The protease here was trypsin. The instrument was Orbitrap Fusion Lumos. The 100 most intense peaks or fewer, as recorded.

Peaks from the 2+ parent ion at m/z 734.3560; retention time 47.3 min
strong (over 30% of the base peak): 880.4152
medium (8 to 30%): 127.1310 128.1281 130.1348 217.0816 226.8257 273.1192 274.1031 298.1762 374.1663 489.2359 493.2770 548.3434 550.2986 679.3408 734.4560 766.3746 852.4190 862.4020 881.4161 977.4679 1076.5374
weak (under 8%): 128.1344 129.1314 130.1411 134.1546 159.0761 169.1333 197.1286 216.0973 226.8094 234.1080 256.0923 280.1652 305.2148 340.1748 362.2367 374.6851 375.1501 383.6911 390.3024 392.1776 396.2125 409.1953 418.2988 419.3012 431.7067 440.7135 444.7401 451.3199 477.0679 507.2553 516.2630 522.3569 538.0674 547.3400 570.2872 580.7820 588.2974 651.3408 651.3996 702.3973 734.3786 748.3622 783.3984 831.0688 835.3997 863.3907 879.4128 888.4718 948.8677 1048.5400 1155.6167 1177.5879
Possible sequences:
1) [TMTpro]-GMGESNPVTGNT 0.99
Modified residues: a TMTpro tag on the N-terminus | Chemical formula: C53[13C]7H99N15[15N]2O23S | Calculated monoisotopic mass: 1466.6996 Da | Mass error: -1.5 ppm | Share of listed intensity explained: 70% | Bond coverage: 10 of 11 | Measured neutral mass: 1466.697 Da | Specificity: one end was not made by the enzyme
What each peak is: 127.1310 = reporter ion; 128.1281 = reporter ion; 128.1344 = reporter ion; 129.1314 = reporter ion; 130.1348 = reporter ion; 130.1411 = reporter ion; 134.1546 = reporter ion; 159.0761 = int. TG; 169.1333 = int. PV-28; 197.1286 = int. PV; 216.0973 = y2-18; 217.0816 = y2-17; 234.1080 = y2; 273.1192 = y3-18; 274.1031 = y3-17; 280.1652 = int. PVT-18; 298.1762 = int. PVT; 305.2148 = tag ion; 362.2367 = b1; 374.1663 = y4-18; 375.1501 = y4-17; 392.1776 = y4; 493.2770 = b2; 550.2986 = b3; 570.2872 = y6-18; 588.2974 = y6; 679.3408 = b4; 748.3622 = b5-18; 766.3746 = b5; 852.4190 = a6; 862.4020 = b6-18; 863.3907 = b6-17; 880.4152 = b6; 881.4161 = b6 13C; 977.4679 = b7; 1048.5400 = a8; 1076.5374 = b8; 1177.5879 = b9